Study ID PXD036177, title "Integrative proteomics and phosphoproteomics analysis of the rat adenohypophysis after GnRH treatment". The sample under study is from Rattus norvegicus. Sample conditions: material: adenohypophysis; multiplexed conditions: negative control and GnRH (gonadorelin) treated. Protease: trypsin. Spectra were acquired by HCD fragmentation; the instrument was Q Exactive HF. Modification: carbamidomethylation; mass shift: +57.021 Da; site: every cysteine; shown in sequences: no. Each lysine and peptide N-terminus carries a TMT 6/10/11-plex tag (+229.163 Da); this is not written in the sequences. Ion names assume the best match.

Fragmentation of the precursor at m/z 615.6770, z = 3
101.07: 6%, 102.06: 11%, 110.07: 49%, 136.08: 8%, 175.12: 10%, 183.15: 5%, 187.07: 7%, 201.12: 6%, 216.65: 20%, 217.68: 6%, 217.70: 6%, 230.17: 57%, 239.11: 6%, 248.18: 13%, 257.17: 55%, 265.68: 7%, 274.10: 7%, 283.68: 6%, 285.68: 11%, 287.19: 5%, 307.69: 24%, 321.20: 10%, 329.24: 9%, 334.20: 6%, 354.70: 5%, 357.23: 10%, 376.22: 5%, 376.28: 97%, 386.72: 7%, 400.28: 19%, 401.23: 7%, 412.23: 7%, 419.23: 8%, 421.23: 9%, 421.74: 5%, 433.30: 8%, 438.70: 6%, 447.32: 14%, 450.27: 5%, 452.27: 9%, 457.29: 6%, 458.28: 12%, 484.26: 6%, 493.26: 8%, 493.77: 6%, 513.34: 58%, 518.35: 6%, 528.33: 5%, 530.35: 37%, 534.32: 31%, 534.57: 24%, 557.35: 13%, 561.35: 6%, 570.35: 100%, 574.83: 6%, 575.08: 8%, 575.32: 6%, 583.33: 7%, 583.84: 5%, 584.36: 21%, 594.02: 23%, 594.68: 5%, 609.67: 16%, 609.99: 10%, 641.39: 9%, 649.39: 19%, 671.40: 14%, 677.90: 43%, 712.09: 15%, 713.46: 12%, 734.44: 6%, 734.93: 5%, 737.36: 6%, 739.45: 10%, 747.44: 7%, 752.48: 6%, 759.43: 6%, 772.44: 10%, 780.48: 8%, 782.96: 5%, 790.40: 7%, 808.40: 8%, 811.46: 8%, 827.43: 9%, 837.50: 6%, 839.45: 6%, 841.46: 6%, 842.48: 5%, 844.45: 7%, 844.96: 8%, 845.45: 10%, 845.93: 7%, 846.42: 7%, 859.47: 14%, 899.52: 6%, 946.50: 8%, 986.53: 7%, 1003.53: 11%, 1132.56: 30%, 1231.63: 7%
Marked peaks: y1 (376.28), y2 (513.34), y2^2+ (257.17), y3^2+ (307.69), y4 (713.46), y4^2+ (357.23), y5 (842.48), y5^2+ (421.74), y6 (899.52), y6^2+ (450.27), y7 (986.53), y7^2+ (493.77), b1 (329.24), b2 (458.28), b3 (557.35), b4 (671.40), b5 (772.44), b6 (859.47), b7 (946.50), b8 (1003.53), b9 (1132.56), b10 (1231.63), b6-H2O (841.46), precursor-H2O^3+ (609.67), precursor-NH3^3+ (609.99), internal SGE (274.10), imm E (102.06), imm H (110.07), whole tag (230.17)
Peptide call: VEVNTSSGEVTHK (0.99)
PTMs: only the fixed ones | Chemical formula: C73[13C]8H135N19[15N]2O27 | Matched intensity: 43% | Cleavages seen: 12 of 12 | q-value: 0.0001 | Observed mass: 1844.009 Da | Residues the ladder does not order: none